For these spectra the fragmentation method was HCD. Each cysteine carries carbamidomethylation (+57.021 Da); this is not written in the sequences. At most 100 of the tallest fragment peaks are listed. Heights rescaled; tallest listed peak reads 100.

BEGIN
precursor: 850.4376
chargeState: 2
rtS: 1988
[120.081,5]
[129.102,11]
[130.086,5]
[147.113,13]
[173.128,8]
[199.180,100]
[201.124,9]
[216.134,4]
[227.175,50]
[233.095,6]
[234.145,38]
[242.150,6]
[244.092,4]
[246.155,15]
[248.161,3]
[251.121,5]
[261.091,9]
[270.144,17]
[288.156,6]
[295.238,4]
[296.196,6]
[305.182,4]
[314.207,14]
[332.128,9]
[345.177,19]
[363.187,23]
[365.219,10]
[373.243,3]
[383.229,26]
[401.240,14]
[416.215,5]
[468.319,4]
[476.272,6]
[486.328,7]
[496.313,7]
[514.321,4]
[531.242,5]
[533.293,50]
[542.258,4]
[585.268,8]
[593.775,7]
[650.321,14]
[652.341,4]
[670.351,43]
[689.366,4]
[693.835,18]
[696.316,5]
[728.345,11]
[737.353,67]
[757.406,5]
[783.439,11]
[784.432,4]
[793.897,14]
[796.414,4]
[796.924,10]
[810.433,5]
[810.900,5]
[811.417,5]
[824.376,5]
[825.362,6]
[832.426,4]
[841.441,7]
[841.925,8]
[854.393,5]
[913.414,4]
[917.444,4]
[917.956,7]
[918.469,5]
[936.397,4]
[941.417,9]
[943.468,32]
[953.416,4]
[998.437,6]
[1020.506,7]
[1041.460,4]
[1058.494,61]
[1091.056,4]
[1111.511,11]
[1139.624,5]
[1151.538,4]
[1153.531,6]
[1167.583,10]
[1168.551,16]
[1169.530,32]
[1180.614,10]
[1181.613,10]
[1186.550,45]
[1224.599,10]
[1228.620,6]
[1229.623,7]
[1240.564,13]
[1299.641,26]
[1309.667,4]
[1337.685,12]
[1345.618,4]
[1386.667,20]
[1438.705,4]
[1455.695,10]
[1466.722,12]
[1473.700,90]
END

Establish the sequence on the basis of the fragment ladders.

The precursor m/z of 850.4376 at charge 2+ translates to a neutral mass of 1698.861 Da.

With water plus a proton (19.018) as the starting point, the y ladder from the C-terminus reads:
y1 147.113: +128.095 = K
y2 234.145: +87.032 = S
y3 363.187: +129.042 = E
y4 476.272: +113.085 = L/I
y5 533.293: +57.021 = G
y6 670.351: +137.058 = H
y7 783.439: +113.088 = L/I
y8 943.468: +160.029 = C(+57.02)
y9 1058.494: +115.026 = D
y10 1186.550: +128.056 = Q
y11 1299.641: +113.091 = L/I
y12 1386.667: +87.026 = S
y13 1473.700: +87.033 = S
Difference between MH+ and the last y ion: 226.17 = a gap consistent with L/I + L/I

b fragments, read from the N-terminus, starting with one proton (1.007):
b2 227.175: +226.168 = a gap consistent with L/I + L/I
b3 314.207: +87.032 = S
b4 401.240: +87.033 = S
b5 514.321: +113.081 = L/I
b7 757.406: +243.085 = a gap that could be D + Q, or E + N, or G + W
b8 917.444: +160.038 = C(+57.02)
b10 1167.583: +250.139 = a gap that could be H + L/I
b11 1224.599: +57.016 = G
b12 1337.685: +113.086 = L/I
b13 1466.722: +129.037 = E
(MH+ - H2O) less the final b ion: 215.14 = a gap that could be K + S

What the steps support is [226.168 Da]SSLQDCLHGLESK; they leave the rest open. Mass does not tell L from I, so L stands for either.

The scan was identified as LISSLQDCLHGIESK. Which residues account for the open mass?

226.168: LI, 226.168 by calculation
Calculated mass 1698.861 Da; observed 1698.861 Da.

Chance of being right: 0.99
Annotation: 129.102 -> y1-H2O | 130.086 -> y1-NH3 | 147.113 -> y1 | 173.128 -> int. IS-CO | 199.180 -> a2 | 201.124 -> int. IS | 216.134 -> y2-H2O | 227.175 -> b2 | 234.145 -> y2 | 242.150 -> int. LQ | 244.092 -> int. QD | 270.144 -> int. ISS-H2O | 288.156 -> int. ISS | 296.196 -> b3-H2O | 314.207 -> b3 | 345.177 -> y3-H2O | 363.187 -> y3 | 373.243 -> a4 | 383.229 -> b4-H2O | 401.240 -> b4 | 416.215 -> int. SSLQ | 476.272 -> y4 | 486.328 -> a5 | 496.313 -> b5-H2O | 514.321 -> b5 | 533.293 -> y5 | 585.268 -> y10-NH3^2 | 593.775 -> y10^2 | 650.321 -> y11^2 | 652.341 -> y6-H2O | 670.351 -> y6 | 693.835 -> y12^2 | 728.345 -> y13-H2O^2 | 737.353 -> y13^2 | 757.406 -> b7 | 783.439 -> y7 | 793.897 -> y14^2 | 841.925 -> p-NH3^2 | 917.444 -> b8 | 943.468 -> y8 | 1041.460 -> y9-NH3 | 1058.494 -> y9 | 1167.583 -> b10 | 1168.551 -> y10-H2O | 1169.530 -> y10-NH3 | 1186.550 -> y10 | 1224.599 -> b11 | 1299.641 -> y11 | 1337.685 -> b12 | 1386.667 -> y12 | 1455.695 -> y13-H2O | 1466.722 -> b13 | 1473.700 -> y13